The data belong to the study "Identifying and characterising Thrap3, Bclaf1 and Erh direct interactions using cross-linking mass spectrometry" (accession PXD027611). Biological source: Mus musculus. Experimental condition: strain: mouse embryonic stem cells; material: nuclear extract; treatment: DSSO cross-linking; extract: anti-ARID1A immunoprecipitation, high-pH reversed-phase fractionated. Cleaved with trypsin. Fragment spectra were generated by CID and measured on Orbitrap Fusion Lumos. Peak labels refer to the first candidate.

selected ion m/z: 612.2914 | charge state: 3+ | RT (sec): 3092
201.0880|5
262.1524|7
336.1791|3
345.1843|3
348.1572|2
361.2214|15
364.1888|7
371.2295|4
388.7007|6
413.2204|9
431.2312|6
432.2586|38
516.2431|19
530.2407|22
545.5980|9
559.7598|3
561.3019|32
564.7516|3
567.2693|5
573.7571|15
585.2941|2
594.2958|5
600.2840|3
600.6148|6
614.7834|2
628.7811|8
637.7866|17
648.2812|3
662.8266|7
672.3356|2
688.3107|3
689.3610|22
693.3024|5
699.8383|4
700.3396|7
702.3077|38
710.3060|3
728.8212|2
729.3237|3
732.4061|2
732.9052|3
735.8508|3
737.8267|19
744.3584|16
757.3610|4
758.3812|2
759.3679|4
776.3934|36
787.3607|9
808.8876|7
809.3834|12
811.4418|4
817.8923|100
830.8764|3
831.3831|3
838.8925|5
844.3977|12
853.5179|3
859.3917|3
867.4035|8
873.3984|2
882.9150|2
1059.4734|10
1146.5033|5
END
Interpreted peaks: y2 (262.1524), y3 (361.2214), y4 (432.2586), y5 (561.3019), y6 (689.3610), y6^2 (345.1843), y7 (776.3934), y7^2 (388.7007), y10^2 (594.2958), y11^2 (662.8266), y12^2 (744.3584), y13^2 (817.8923), y13^3 (545.5980), b2 (201.0880), b3 (348.1572), b5 (648.2812), b7 (873.3984), b8 (1059.4734), b8^2 (530.2407), b9 (1146.5033), b9^2 (573.7571), b10^2 (637.7866), b11^2 (702.3077), b12^2 (737.8267), b13^2 (787.3607), b14^2 (830.8764), y6-NH3 (672.3356), y6-H2O^2 (336.1791), y7-H2O (758.3812), y7-NH3 (759.3679), y10-H2O^2 (585.2941), y12-NH3^2 (735.8508), y13-H2O^2 (808.8876), y13-NH3^2 (809.3834), b9-H2O^2 (564.7516), b10-H2O^2 (628.7811), b11-H2O^2 (693.3024), b12-H2O^2 (728.8212), b12-H2O^2 iso1 (729.3237), b14^2 iso1 (831.3831)
Shortlist:
- AEFYHQPWSQEAVSR - 99%
Mods: none
Elemental formula: C83H115N23O25
Mass error: +4.9 ppm
Intensity explained: 80%
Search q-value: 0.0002
Source protein: SWI/SNF-related matrix-associated actin-dependent regulator of chromatin subfamily D member 3 (Smarcd3, Q6P9Z1)
Taxon: Mus musculus